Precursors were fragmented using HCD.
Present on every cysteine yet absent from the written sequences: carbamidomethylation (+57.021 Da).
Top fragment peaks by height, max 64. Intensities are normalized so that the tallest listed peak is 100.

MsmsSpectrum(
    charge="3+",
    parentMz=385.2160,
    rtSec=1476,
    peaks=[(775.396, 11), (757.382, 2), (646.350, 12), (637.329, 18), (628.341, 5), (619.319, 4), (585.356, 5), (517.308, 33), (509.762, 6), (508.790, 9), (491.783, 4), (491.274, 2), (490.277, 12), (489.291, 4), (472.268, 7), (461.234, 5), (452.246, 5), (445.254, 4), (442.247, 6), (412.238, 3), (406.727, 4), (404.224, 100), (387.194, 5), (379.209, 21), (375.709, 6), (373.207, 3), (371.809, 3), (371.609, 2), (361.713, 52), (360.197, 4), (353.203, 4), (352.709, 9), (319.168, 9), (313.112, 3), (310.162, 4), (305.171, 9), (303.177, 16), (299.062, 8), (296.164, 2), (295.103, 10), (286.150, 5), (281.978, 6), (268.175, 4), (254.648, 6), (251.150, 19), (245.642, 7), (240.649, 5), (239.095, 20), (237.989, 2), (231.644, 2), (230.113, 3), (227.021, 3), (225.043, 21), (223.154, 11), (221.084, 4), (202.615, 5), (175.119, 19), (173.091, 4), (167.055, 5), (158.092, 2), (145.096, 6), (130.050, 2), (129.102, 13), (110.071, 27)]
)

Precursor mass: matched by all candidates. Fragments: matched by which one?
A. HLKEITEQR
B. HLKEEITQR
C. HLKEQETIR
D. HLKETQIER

Answer: B
b and y ions matched: 9 for A, 14 for B, 7 for C and 8 for D.

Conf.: confident, 99%
Peak assignments:
110.07,immonium H
158.09,y1-NH3
175.12,y1
202.62,y3++
223.15,a2
230.11,internal-TQ
245.64,b4-H2O++
251.15,b2
254.65,b4++
286.15,y2-NH3
303.18,y2
310.16,b5-H2O++
319.17,b5++
375.71,b6++
379.21,precursor-H2O+++
387.19,y3-NH3
404.22,y3
452.25,y7++
490.28,b4-H2O
508.79,y8++
517.31,y4
619.32,b5-H2O
628.34,y5-H2O
637.33,b5
646.35,y5
757.38,y6-H2O
775.40,y6